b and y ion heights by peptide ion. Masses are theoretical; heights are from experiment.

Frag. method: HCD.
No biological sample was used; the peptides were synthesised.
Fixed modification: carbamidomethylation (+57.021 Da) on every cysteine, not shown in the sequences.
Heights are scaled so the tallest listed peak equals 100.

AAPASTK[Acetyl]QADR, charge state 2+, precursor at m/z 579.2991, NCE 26
143.081 2 b2
175.119 1 y1
240.134 2 b3
311.171 1 b4
489.242 2 y4
499.251 7 b6
508.262 100 y9(2+)
543.781 2 y10(2+)
659.347 1 y5
760.395 2 y6
847.427 5 y7
918.464 2 y8
1015.517 3 y9

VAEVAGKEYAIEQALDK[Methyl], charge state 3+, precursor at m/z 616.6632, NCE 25
161.128 5 y1
171.113 42 b2
276.155 7 y2
294.671 2 y5(2+)
300.155 33 b3
359.193 4 y6(2+)
389.239 9 y3
399.224 10 b4
415.735 11 y7(2+)
451.253 2 y8(2+)
460.277 15 y4
470.261 7 b5
474.245 2 b9(2+)
509.764 8 b10(2+)
527.282 2 b6
566.306 3 b11(2+)
588.335 30 y5
630.827 3 b12(2+)
661.354 3 y11(2+)
689.864 33 y12(2+)
694.856 1 b13(2+)
717.378 62 y6
725.383 72 y13(2+)
730.375 3 b14(2+)
774.917 53 y14(2+)
784.420 9 b8
830.462 42 y7
839.438 100 y15(2+)
874.957 52 y16(2+)
901.499 13 y8
947.483 10 b9
1018.520 32 b10
1064.562 6 y9
1131.604 7 b11
1193.605 7 y10
1260.647 2 b12

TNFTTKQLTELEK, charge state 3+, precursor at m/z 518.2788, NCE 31
147.113 22 y1
216.098 52 b2
276.155 14 y2
310.169 1 y5(2+)
347.182 1 b6(2+)
363.166 6 b3
389.239 16 y3
464.214 2 b4
494.787 13 y8(2+)
518.282 100 y4
545.311 24 y9(2+)
582.798 2 b10(2+)
595.835 38 y10(2+)
619.330 40 y5
669.369 80 y11(2+)
693.357 3 b6
703.862 2 b12(2+)
726.391 23 y12(2+)
732.414 24 y6
821.415 4 b7
860.472 20 y7
988.567 6 y8
1089.615 6 y9
1190.663 2 y10

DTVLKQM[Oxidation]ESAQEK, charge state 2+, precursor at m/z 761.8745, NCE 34
147.113 34 y1
217.082 62 b2
276.155 36 y2
316.150 100 b3
404.214 18 y3
416.715 2 b7(2+)
429.234 28 b4
475.251 18 y4
524.753 4 b9(2+)
547.761 48 y9(2+)
557.329 4 b5
562.283 36 y5
604.303 46 y10(2+)
653.837 20 y11(2+)
685.388 16 b6
688.822 2 b12(2+)
691.326 30 y6
704.361 18 y12(2+)
832.423 6 b7
838.361 26 y7
961.466 4 b8
966.420 40 y8
1048.498 2 b9
1094.515 38 y9
1119.535 4 b10
1207.599 18 y10
1247.594 4 b11
1376.636 2 b12

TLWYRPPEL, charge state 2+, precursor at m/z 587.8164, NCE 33
132.102 4 y1
215.139 12 b2
358.197 3 y3
401.218 2 b3
455.250 19 y4
480.751 1 y7(2+)
611.351 16 y5
720.383 3 b5
774.414 55 y6
960.494 100 y7
1043.531 2 b8
1073.578 2 y8

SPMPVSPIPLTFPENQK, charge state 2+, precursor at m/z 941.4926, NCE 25
185.092 8 b2
316.133 8 b3
413.185 4 b4
512.254 19 b5
599.286 19 b6
615.310 35 y5
685.869 12 y12(2+)
762.378 8 y6
783.930 100 y14(2+)
809.423 23 b8
849.450 35 y15(2+)
863.426 8 y7
1073.563 54 y9
1267.676 12 b12
1283.699 50 y11
1370.731 27 y12
1469.800 4 y13
1566.853 27 y14
1697.893 4 y15